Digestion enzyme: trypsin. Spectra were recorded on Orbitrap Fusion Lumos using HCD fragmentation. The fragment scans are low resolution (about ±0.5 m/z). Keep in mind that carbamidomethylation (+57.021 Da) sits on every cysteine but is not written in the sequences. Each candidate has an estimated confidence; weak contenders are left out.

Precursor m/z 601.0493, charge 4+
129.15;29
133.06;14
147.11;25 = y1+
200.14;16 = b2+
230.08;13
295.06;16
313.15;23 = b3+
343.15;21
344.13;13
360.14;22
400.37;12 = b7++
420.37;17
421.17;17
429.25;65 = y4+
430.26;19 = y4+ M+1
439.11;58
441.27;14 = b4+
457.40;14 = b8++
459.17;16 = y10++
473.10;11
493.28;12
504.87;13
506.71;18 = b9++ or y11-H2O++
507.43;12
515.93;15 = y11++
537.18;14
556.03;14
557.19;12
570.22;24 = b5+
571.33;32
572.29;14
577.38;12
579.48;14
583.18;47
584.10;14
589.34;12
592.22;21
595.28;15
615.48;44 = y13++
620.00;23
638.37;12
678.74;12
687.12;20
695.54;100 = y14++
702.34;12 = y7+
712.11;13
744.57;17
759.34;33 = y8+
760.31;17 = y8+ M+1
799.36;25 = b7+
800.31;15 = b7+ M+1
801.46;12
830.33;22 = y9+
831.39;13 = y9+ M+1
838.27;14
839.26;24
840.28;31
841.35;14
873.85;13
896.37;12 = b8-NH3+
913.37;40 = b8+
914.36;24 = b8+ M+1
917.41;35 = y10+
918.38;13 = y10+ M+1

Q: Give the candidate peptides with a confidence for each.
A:
* KALQENDNVCAQLSAGGTDPGKK 99%

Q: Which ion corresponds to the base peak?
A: It is y14++ at m/z 695.54: the last 14 residues (CAQLSAGGTDPGKK), charge 2+.